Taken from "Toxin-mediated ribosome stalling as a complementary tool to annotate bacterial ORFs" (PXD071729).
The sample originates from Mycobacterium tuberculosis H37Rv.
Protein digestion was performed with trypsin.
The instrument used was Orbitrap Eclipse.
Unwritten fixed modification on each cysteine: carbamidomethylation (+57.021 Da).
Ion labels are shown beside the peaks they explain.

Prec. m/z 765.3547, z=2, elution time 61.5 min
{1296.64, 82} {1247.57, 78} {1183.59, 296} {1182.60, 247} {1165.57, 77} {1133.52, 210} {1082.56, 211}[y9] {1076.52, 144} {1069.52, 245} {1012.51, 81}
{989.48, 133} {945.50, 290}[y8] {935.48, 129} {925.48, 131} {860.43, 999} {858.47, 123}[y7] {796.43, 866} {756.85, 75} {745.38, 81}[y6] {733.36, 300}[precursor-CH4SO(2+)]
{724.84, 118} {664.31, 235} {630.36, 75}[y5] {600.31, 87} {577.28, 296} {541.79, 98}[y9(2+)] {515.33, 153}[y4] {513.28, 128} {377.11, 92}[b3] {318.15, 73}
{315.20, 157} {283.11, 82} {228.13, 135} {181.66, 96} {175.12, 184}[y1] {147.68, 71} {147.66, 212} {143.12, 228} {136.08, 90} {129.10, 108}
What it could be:
#1 DNM[+15.9949]AHSLDDLVQR: confident
Modifications: oxidation on M3
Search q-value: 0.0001
From protein: Protein translocase subunit SecA 1 (secA1, P9WGP5)
Protein's organism: Mycobacterium tuberculosis
Measured neutral mass: 1528.695 Da
Probably co-isolated: GILNGSEPVSPASM[+15.9949]R [z=2] - y5 = 577.28; y6 = 664.31; y8 = 860.43; y9 = 989.48; y11 = 1133.52; y12 = 1247.57